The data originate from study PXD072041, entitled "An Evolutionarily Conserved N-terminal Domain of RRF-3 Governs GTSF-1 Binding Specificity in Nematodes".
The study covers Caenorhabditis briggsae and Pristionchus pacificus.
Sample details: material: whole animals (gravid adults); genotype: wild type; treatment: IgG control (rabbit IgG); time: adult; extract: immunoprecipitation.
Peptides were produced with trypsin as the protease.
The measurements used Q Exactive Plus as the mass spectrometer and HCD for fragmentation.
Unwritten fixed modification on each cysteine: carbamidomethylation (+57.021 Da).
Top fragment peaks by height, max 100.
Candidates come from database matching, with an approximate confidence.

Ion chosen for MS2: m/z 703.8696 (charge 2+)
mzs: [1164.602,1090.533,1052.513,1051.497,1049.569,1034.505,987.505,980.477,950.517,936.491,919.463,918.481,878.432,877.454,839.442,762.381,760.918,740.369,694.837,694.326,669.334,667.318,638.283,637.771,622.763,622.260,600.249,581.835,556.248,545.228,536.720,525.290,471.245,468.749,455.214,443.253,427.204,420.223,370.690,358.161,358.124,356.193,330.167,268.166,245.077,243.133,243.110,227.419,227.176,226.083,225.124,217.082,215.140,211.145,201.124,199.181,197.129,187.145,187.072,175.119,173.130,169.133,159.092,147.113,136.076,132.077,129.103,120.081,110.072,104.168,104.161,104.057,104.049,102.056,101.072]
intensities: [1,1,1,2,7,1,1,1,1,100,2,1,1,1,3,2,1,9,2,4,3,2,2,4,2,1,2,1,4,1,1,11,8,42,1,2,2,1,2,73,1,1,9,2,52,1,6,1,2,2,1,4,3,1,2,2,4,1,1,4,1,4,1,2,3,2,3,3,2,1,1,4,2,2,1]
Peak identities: 175.12 (y1) | 427.20 (y3) | 556.25 (y4) | 669.33 (y5) | 740.37 (y6) | 370.69 (y6(2+)) | 839.44 (y7) | 420.22 (y7(2+)) | 936.49 (y8) | 468.75 (y8(2+)) | 1049.57 (y9) | 525.29 (y9(2+)) | 581.84 (y10(2+)) | 245.08 (b2) | 358.16 (b3) | 471.25 (b4) | 918.48 (y8-H2O) | 919.46 (y8-NH3) | 217.08 (a2) | 330.17 (a3) | 443.25 (a4) | 169.13 (int(PV-CO)) | 197.13 (int(PV)) | 199.18 (int(II-CO)) | 211.15 (int(IP)) | 215.14 (int(EI-CO)) | 225.12 (int(EI-H2O)) | 227.18 (int(II)) | 243.13 (int(EI)) | 268.17 (int(PVA)) | 102.06 (E immonium) | 110.07 (H immonium)
Match: DEIIPVAIEHDR [99%]
Modifications: none
Calculated mass: 1405.7201 Da
Precursor error: +3.2 ppm
Explained intensity: 82%
Cleavages seen: 9 of 11
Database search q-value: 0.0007
Source protein: Medium-chain specific acyl-CoA dehydrogenase, mitochondrial (WBGene00095428, A0A454XRX1)
Residues: 40-51
Precursor neutral mass: 1405.725 Da
Order not shown by the fragments: D1-E2, H10-D11